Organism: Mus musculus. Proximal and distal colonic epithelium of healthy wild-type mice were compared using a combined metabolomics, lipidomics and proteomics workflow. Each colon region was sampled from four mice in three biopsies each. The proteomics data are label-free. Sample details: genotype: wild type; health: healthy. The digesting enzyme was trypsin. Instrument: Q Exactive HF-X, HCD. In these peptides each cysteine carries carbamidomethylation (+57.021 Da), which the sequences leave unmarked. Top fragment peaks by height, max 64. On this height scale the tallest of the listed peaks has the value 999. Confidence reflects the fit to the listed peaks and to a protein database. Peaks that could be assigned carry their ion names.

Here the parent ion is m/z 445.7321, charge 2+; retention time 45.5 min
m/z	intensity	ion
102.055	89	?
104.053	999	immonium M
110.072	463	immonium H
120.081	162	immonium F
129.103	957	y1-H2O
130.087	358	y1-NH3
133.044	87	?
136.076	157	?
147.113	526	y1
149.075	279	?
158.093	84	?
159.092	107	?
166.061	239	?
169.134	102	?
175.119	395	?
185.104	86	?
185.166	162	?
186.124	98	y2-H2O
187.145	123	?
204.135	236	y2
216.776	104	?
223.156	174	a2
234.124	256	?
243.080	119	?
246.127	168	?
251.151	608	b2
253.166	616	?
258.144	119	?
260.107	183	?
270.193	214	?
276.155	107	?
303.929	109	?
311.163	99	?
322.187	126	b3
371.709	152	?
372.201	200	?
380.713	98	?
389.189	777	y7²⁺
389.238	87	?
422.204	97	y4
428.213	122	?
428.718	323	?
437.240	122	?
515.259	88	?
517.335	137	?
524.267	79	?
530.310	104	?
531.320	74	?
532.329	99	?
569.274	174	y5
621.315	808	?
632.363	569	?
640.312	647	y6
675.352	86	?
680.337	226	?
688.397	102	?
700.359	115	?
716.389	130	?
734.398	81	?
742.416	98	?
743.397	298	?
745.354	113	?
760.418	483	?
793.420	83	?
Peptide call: LHAFSMGK (confidence 99%)
Chemical formula: C40H63N11O10S; Explained intensity: 42%; Backbone bonds with an ion: 6 of 7; Organism: Mus musculus; Observed mass: 889.450 Da; Residues the ladder does not order: S5-M6